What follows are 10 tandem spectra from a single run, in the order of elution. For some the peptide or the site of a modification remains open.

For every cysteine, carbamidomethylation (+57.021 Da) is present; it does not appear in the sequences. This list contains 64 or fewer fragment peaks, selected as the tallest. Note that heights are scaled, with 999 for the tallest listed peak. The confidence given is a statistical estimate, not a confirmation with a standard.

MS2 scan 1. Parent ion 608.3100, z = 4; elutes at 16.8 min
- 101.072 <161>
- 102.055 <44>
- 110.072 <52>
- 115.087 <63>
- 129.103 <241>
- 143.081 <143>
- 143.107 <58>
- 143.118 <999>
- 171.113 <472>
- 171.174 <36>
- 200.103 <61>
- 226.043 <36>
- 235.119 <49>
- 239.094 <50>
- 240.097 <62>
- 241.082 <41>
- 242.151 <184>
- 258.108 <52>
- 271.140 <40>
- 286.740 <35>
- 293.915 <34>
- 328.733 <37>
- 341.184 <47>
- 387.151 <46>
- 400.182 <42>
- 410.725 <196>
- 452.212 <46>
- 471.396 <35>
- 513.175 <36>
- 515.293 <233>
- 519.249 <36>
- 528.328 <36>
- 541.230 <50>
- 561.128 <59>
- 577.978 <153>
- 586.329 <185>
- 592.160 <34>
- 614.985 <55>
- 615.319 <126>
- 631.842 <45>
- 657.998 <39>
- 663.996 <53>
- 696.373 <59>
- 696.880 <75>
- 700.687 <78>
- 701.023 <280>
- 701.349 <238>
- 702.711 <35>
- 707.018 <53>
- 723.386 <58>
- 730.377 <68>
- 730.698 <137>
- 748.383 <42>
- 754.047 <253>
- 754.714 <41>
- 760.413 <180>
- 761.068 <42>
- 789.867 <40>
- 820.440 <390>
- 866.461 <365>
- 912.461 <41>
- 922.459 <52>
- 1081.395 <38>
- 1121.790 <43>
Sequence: AVAAQEEPDKEGKEKPHAGVSPR
Estimated probability: 0.90
Molecular formula: C103H168N32O36
Calculated mass: 2429.2299 Da
Bond coverage: 11 of 22
Species: Homo sapiens
Labelled peaks: imm(Q) 101.072; imm(E) 102.055; imm(H) 110.072; internal-AA-CO 115.087; internal-AA 143.081; a2 143.118; b2 171.113; internal-AQ 200.103; internal-PH 235.119; internal-QE-H2O 240.097; b3 242.151; internal-QE 258.108; internal-AAQ 271.140; internal-PDK 341.184; internal-QEE 387.151; internal-AAQE 400.182; y8++ 410.725; y5 515.293; y16+++ 577.978; y6 586.329; y12++ 631.842; y18+++ 663.996; y13++ 696.373; y13++ isotope 696.880; y7 723.386; y20+++ 730.377; y21+++ 754.047; y14++ 760.413; y8 820.440; y16++ 866.461; y17-NH3++ 922.459

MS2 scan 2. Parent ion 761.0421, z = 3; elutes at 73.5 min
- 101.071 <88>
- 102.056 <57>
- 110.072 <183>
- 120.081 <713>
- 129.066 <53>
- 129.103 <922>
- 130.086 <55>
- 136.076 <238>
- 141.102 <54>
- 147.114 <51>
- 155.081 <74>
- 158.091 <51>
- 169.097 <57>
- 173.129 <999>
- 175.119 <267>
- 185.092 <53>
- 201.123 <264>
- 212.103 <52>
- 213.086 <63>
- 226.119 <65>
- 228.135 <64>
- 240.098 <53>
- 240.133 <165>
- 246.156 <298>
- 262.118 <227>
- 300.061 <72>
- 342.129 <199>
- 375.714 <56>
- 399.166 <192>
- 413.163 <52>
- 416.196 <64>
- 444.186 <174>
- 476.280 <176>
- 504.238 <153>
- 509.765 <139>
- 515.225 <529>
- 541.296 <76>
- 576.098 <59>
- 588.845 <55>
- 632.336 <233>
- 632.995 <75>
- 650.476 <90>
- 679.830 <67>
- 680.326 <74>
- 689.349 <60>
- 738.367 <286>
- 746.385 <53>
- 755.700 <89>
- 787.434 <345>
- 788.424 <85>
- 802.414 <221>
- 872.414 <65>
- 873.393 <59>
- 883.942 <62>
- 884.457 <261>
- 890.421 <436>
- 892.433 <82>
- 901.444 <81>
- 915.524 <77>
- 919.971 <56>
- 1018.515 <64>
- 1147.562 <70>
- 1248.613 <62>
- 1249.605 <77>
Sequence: [-17.0265]-QAFNAYKVQTEKEEKEEAR
Estimated probability: 0.99
Molecular formula: C99H153N27O35
Calculated mass: 2280.1022 Da
Bond coverage: 12 of 18
Species: Homo sapiens
Labelled peaks: imm(Q) 101.071; imm(E) 102.056; imm(F) 120.081; imm(Y) 136.076; a2 155.081; y1-NH3 158.091; y1 175.119; internal-VQ 228.135; y2 246.156; internal-FN 262.118; b4 444.186; y4 504.238; y8++ 509.765; b5 515.225; y5 632.336; y11-H2O++ 679.830; y11-NH3++ 680.326; y12++ 738.367; y13++ 802.414; y7-H2O 872.414; y7-NH3 873.393; y14++ 883.942; y7 890.421; y8 1018.515; y9 1147.562; y10 1248.613

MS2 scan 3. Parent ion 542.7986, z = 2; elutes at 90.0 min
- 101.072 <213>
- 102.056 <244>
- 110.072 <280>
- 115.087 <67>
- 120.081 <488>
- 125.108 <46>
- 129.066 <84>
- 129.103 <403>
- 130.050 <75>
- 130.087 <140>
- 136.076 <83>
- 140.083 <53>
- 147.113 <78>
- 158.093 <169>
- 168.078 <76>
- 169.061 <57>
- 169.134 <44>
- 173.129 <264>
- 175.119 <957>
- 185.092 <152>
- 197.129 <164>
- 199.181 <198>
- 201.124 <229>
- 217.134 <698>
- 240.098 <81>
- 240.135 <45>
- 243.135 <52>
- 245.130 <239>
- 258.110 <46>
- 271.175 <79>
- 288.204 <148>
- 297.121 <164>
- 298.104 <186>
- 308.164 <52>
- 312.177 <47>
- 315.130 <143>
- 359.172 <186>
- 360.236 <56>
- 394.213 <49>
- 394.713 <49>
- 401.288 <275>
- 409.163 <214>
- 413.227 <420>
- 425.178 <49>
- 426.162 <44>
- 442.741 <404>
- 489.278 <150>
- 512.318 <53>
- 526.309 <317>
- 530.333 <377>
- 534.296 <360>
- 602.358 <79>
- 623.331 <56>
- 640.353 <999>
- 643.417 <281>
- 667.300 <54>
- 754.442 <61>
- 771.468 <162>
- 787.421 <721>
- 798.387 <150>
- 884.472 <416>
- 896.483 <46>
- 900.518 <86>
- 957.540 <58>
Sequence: LSPFNITHR
Estimated probability: 0.99
Molecular formula: C49H77N15O13
Calculated mass: 1083.5825 Da
Bond coverage: 7 of 8
Species: Homo sapiens
Labelled peaks: imm(H) 110.072; imm(F) 120.081; y1-NH3 158.093; a2 173.129; y1 175.119; internal-SP 185.092; b2 201.124; internal-PF-CO 217.134; internal-PF 245.130; y2 312.177; internal-PFN 359.172; y6++ 394.213; y6++ isotope 394.713; y3 413.227; y7++ 442.741; y4 526.309; y5-NH3 623.331; y5 640.353; y6 787.421; y7 884.472

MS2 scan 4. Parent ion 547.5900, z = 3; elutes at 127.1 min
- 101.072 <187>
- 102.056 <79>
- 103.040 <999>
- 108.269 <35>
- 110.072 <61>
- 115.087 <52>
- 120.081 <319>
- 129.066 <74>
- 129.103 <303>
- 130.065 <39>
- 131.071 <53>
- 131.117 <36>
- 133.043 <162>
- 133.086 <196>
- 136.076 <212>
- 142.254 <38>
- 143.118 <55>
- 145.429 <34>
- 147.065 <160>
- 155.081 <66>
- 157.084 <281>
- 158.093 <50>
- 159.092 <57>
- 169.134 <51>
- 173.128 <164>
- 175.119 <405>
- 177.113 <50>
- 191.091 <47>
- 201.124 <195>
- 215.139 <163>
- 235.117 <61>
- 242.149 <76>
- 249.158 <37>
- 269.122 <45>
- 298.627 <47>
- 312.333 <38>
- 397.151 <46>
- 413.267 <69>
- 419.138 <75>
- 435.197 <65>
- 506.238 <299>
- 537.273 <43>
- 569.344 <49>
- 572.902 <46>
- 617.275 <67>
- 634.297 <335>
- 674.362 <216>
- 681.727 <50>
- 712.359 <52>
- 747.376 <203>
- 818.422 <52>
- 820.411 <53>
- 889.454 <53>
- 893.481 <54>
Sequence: QFCSTQAALQAMER
Estimated probability: 0.99
Molecular formula: C67H109N21O23S2
Calculated mass: 1639.7447 Da
Bond coverage: 7 of 13
Species: Homo sapiens
Labelled peaks: a1 101.072; imm(E) 102.056; imm(F) 120.081; imm(C(cam)) 133.043; y1-NH3 158.093; y1 175.119; b3-NH3 419.138; y3 435.197; y4 506.238; y5-NH3 617.275; y5 634.297; y6 747.376; y7 818.422; y8 889.454

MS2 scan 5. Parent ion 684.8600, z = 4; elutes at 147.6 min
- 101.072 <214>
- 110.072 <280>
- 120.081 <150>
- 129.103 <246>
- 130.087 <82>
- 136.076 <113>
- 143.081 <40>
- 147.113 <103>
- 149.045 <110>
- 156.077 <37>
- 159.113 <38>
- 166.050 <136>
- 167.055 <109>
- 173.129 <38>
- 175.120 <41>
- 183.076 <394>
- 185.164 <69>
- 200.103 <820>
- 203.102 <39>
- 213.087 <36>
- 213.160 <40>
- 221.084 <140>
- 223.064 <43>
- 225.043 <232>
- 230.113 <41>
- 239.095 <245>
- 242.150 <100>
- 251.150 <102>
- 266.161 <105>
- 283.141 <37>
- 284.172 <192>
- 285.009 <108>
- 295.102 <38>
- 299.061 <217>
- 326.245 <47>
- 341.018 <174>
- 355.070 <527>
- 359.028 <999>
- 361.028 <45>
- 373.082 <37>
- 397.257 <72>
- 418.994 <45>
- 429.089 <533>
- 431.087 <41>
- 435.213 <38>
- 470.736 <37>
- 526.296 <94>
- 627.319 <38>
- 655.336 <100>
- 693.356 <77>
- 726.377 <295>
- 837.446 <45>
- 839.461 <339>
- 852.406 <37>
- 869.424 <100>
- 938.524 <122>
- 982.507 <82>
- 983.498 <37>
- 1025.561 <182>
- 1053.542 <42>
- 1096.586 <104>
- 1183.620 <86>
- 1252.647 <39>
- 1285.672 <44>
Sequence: AQIQQFHSQIAAQTSASVLAEELHK at M+1
Estimated probability: 0.90
Molecular formula: C119H191N35O39
Calculated mass: 2734.4038 Da
Bond coverage: 14 of 24
Species: Homo sapiens
Labelled peaks: imm(Q) 101.072; imm(H) 110.072; imm(F) 120.081; y1-H2O 129.103; y1-NH3 130.087; y1 147.113; b2-NH3 183.076; b2 200.103; y2-H2O 266.161; y2 284.172; y3 397.257; b8++ 470.736; y4 526.296; y5 655.336; y6 726.377; y7 839.461; y8 938.524; y9 1025.561; y10 1096.586; y11 1183.620; b11 1252.647

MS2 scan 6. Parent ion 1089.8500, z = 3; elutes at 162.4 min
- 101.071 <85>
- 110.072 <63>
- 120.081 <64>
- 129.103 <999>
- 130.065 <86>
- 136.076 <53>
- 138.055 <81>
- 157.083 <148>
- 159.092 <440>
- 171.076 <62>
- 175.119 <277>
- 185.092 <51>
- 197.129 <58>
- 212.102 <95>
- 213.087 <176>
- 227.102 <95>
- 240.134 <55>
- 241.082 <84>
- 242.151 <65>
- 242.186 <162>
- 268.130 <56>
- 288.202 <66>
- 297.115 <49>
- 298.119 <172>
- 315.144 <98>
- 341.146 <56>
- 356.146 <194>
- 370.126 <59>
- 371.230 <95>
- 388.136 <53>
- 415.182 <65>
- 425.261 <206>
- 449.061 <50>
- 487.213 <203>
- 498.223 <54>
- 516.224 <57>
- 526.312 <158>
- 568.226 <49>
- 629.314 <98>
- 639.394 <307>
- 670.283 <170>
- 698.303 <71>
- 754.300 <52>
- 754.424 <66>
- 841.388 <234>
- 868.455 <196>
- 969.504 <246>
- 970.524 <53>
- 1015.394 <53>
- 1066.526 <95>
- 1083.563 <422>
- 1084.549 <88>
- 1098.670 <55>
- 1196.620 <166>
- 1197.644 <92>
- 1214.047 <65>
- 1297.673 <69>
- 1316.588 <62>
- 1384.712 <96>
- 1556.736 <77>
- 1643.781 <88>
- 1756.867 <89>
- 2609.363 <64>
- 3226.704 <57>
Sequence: IKEEEPDPEEWQLSGDSTLNTNDLTHLR at M+1
Estimated probability: 0.60
Alternative assignments: IKEEEPDPEEWQ[+0.9840]LSGDSTLNTNDLTHLR [0.30]
A deamidated peptide is hard to tell from a heavier isotope of the unmodified one.
Species: Homo sapiens
Labelled peaks under the best match: imm(Q) 101.071; imm(H) 110.072; imm(W) 159.092; y1 175.119; internal-PD-CO 185.092; internal-PD 213.087; internal-EP 227.102; internal-QL 242.151; b2 242.186; y2 288.202; internal-WQ 315.144; internal-EEP 356.146; internal-EEE-H2O 370.126; b3 371.230; internal-EEE 388.136; y3 425.261; y4 526.312; internal-PDPEE 568.226; b5 629.314; y5 639.394; internal-PEEWQ 670.283; internal-PDPEEW 754.300; y6 754.424; b7 841.388; y7 868.455; y8 969.504; y9-NH3 1066.526; y9 1083.563; y10 1196.620; y11 1297.673; y12 1384.712; y14 1556.736; y15 1643.781; y16 1756.867

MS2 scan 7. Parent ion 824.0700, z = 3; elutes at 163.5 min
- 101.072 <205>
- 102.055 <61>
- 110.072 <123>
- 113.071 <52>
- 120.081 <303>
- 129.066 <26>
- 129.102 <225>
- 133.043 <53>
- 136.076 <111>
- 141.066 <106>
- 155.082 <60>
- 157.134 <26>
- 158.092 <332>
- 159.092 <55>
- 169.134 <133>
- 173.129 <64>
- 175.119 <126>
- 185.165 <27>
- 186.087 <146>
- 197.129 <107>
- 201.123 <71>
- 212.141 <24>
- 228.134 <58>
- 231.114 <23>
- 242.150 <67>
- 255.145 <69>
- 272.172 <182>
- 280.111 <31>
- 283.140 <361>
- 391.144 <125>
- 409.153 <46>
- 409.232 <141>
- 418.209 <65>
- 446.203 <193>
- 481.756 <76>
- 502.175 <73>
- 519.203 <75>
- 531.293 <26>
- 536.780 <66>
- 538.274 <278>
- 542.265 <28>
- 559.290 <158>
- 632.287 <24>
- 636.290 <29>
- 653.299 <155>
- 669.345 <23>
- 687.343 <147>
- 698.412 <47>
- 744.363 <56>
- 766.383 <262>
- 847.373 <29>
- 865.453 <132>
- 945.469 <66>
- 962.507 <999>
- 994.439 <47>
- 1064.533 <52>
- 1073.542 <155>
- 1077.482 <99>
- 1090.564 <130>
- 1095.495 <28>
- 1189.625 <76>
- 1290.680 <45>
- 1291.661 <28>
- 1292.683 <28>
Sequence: NAPGQYIQCFTVQPVLDEHPR at M+1
Estimated probability: 0.85
Alternative assignments: another sequence or form [0.15]
Molecular formula: C109H165N31O33S
Calculated mass: 2468.1907 Da
Bond coverage: 14 of 20
Species: Homo sapiens
Labelled peaks: imm(Q) 101.072; imm(E) 102.055; imm(H) 110.072; imm(F) 120.081; imm(C(cam)) 133.043; imm(Y) 136.076; internal-PG 155.082; a2 158.092; internal-PV-CO 169.134; internal-TV-CO 173.129; y1 175.119; b2 186.087; internal-PV 197.129; internal-TV 201.123; internal-VQ 228.134; internal-IQ 242.150; a3 255.145; y2 272.172; b3 283.140; internal-CFT-H2O 391.144; internal-CFT 409.153; y3 409.232; internal-PGQY 446.203; y8++ 481.756; y9-H2O++ 536.780; y4 538.274; internal-PGQYI 559.290; y5 653.299; internal-PGQYIQ 687.343; b7 744.363; y6 766.383; y7 865.453; y8 962.507; y9-NH3 1073.542; y9 1090.564; y10 1189.625; y11 1290.680

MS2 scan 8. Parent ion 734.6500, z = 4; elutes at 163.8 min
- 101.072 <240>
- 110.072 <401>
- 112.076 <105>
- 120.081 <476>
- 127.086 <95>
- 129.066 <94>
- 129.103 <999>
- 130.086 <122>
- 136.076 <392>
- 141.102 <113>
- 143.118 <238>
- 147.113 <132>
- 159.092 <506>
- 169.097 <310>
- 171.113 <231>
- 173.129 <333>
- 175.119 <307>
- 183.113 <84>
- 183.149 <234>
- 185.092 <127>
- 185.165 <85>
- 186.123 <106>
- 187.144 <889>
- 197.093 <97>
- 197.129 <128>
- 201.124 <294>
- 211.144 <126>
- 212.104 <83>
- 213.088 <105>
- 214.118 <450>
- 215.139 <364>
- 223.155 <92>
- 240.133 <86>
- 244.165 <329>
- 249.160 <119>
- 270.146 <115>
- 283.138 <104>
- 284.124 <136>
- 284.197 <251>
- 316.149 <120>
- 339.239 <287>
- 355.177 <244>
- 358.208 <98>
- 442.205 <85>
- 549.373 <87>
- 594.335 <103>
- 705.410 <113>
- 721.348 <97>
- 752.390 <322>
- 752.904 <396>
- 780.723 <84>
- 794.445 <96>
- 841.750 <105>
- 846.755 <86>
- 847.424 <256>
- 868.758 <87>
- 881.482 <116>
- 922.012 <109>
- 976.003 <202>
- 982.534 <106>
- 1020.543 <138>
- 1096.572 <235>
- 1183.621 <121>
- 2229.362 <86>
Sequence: VNSLDPAWPIKPLPPNVNTSSIHVNPK at M+1
Estimated probability: 0.80
Alternative assignments: VNSLDPAWPIKPLPPN[+0.9840]VNTSSIHVNPK [0.05]
Species: Homo sapiens
Labelled peaks under the best match: imm(H) 110.072; y1-H2O 129.103; y1-NH3 130.086; y1 147.113; imm(W) 159.092; a2 186.123; b2-NH3 197.093; b2 214.118; y2 244.165; b3-H2O 283.138; b3-NH3 284.124; internal-SLD 316.149; internal-PIK 339.239; internal-PAW 355.177; y3 358.208; internal-PIKPL 549.373; y5 594.335; y7 794.445; y8 881.482; y9 982.534; y10 1096.572

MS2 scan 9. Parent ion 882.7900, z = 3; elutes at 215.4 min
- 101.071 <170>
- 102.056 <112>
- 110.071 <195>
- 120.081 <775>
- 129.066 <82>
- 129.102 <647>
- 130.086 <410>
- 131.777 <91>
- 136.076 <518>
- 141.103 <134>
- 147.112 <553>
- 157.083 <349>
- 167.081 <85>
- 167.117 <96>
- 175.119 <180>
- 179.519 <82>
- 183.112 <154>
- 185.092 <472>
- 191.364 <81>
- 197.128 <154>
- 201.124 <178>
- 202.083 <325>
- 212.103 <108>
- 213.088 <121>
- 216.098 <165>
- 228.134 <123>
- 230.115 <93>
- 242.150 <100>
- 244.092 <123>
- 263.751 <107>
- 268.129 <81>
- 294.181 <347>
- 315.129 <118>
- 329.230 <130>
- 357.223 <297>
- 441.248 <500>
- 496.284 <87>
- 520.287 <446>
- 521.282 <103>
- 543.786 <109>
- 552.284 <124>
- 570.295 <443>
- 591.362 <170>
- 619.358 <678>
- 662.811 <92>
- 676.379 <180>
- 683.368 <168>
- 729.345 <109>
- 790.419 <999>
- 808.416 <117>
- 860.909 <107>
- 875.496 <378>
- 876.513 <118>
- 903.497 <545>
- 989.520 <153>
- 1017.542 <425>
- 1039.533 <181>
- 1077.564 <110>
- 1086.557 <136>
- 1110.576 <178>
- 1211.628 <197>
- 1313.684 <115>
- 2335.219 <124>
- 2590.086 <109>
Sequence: RTVYVGNLNSQTTTADQLLEFFK at M+1
Estimated probability: 0.90
Molecular formula: C118H185N31O38
Calculated mass: 2644.3497 Da
Bond coverage: 15 of 22
Species: Homo sapiens
Labelled peaks: imm(Q) 101.071; imm(E) 102.056; imm(F) 120.081; y1-H2O 129.102; y1-NH3 130.086; imm(Y) 136.076; y1 147.112; internal-TV-H2O 183.112; internal-TV 201.124; internal-NS 202.083; internal-SQ 216.098; internal-NL 228.134; internal-QL 242.150; internal-DQ 244.092; y2 294.181; internal-ADQ 315.129; a3 329.230; b3 357.223; y3 441.248; b4 520.287; b10-H2O++ 543.786; y4-H2O 552.284; y4 570.295; a5 591.362; b5 619.358; b6 676.379; y5 683.368; b7 790.419; b8 903.497; b9 1017.542; y8 1039.533; b10-H2O 1086.557; y9 1110.576; y10 1211.628

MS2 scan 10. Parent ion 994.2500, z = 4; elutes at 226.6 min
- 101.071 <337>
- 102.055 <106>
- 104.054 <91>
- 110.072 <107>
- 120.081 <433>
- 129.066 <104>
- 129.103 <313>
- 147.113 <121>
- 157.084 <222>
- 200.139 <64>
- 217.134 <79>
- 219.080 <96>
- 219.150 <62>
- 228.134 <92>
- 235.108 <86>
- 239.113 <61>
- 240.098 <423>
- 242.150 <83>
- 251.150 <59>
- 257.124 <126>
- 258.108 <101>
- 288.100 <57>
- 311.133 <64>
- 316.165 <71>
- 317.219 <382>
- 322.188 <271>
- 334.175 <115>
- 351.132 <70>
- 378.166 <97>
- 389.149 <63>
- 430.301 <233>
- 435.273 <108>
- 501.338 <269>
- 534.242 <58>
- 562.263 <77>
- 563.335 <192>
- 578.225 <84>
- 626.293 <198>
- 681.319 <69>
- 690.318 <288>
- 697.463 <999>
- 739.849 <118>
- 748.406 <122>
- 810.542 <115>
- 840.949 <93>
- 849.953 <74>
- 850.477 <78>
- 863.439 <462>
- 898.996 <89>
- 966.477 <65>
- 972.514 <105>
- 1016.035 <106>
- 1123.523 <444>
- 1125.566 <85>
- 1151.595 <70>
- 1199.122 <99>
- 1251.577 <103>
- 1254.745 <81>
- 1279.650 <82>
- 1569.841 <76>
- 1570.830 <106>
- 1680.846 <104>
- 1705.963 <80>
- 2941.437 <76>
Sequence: ALHLQGQDMEQQVVFSMSFVQGEESNDKIPVALGLK at M+1
Estimated probability: 0.75
Alternative assignments: ALHLQGQDMEQQVVFSMSFVQ[+0.9840]GEESNDKIPVALGLK [0.15]
A deamidated peptide is hard to tell from a heavier isotope of the unmodified one.
Species: Homo sapiens
Labelled peaks under the best match: imm(Q) 101.071; imm(E) 102.055; imm(M) 104.054; imm(H) 110.072; imm(F) 120.081; y1-H2O 129.103; y1 147.113; internal-QV-CO 200.139; internal-SM 219.080; internal-QV 228.134; internal-FS 235.108; internal-EQ-H2O 240.098; internal-LQ 242.150; internal-LH 251.150; internal-QQ 257.124; internal-EQ 258.108; internal-VFS-H2O 316.165; y3 317.219; b3 322.188; internal-VFS 334.175; internal-MEQ 389.149; y4 430.301; b4 435.273; y5 501.338; b10++ 562.263; b5 563.335; b11++ 626.293; b12-H2O++ 681.319; b12++ 690.318; y7 697.463; b13++ 739.849; b7 748.406; y8 810.542; y16-NH3++ 840.949; b8 863.439; y17++ 898.996; y18++ 972.514; y19++ 1016.035; b10 1123.523; b11 1251.577; y12 1254.745; y15 1569.841

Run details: The analysed material came from Homo sapiens. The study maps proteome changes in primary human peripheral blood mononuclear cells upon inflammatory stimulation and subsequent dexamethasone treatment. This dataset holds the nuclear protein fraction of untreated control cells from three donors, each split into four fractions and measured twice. Enzymatic digestion was performed using trypsin. Precursors were fragmented using HCD.